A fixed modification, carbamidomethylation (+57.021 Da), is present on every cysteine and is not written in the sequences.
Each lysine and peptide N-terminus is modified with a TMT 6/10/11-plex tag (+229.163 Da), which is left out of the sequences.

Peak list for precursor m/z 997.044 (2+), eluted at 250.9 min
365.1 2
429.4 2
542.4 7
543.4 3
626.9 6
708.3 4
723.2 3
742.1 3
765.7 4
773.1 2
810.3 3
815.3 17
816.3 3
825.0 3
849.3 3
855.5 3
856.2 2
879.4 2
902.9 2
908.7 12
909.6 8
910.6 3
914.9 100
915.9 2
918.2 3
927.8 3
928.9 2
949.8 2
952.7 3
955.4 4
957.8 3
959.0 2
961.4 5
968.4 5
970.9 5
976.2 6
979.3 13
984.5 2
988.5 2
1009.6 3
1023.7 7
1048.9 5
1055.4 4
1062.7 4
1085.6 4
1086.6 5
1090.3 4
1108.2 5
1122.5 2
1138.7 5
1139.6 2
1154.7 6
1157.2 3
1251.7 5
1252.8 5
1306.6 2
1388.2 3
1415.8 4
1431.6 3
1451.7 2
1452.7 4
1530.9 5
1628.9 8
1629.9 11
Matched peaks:
ion	m/z
y3 +QAF	365.1
y7	855.5
y8 +E	984.5
y9 +T	1085.6
b2 +QA	429.4
b3 +L	542.4
b7	908.7
b8 +T	1009.6
b9 +E	1138.7
b10 +L	1251.7
b13 +YDV	1628.9
b3 M+1	543.4
b7 M+1	909.6
b9 M+1	1139.6
Plausible peptides:
1. QALGPLVTELYDVQAF - 90%
Elemental formula: C90[13C]4H146N19[15N]O27 | Matched intensity: 18% | Bonds covered: 7 of 15 | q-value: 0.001 | From protein: Uridine 5'-monophosphate synthase (Umps, A0ABK0M2N2) | Termini: one end was not made by the enzyme

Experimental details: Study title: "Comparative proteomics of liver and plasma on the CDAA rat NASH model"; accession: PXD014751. This sample is of Rattus norvegicus origin. Experimental condition: strain: Han Wistar (RjHan:WI); time: 12 weeks on diet; diet: CDAA and CSAA animals mixed in one TMT plex. Proteins were proteolysed with trypsin. MS/MS on Orbitrap Fusion Lumos, fragmentation by CID. MS2 resolution: low (0.5 m/z tolerance).